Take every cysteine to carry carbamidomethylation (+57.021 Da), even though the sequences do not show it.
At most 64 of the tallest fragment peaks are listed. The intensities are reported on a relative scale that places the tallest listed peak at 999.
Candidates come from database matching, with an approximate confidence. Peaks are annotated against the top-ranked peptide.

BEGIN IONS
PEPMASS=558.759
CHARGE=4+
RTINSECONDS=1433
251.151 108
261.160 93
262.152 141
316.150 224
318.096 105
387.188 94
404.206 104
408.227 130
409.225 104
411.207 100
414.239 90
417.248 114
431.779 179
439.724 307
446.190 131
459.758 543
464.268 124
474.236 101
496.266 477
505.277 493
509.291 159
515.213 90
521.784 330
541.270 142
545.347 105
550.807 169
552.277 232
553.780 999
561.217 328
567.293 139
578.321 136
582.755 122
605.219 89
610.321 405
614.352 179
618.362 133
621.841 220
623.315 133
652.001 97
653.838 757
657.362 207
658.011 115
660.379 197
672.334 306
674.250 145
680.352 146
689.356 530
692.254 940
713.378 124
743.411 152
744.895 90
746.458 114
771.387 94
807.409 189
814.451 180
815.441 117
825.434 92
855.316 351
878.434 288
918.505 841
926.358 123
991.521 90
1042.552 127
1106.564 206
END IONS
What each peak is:
- y3, 417.25
- y4, 545.35
- y5, 660.38
- y6, 807.41
- y6^2+, 404.21
- y7, 878.43
- y7^2+, 439.72
- y8, 991.52
- y8^2+, 496.27
- y9, 1106.56
- y9^2+, 553.78
- y10^2+, 610.32
- y11^2+, 653.84
- y12^2+, 689.36
- b4, 446.19
- b5, 561.22
- b6, 692.25
- b7, 855.32
- b8, 926.36
- y8-64^2+, 464.27
- y9-64, 1042.55
- y9-64^2+, 521.78
- y10-64^2+, 578.32
- y11-64^2+, 621.84
- y12-64^2+, 657.36
- y12-18^2+, 680.35
- b6-18, 674.25
- internal SID, 316.15
- internal SDD, 318.10
- internal ASID, 387.19
Candidate sequences:
* DKSDDMYASIDLAM[+15.9949]DKIER (99%)
Mods: oxidation on M14
Chemical formula: C92H150N24O36S2
Theoretical neutral mass: 2231.0086 Da
Matched intensity: 59%
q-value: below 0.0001
Source protein: Ribosome hibernation promoting factor (yfiA, Q1DDE8)
Taxon: Myxococcus xanthus
Precursor neutral mass: 2231.007 Da

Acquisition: The analysed material came from Myxococcus xanthus DK 1622. Experimental condition: strain: DK1622 background; material: cells. The enzyme used for digestion was trypsin. Setup: Orbitrap Exploris 480, HCD.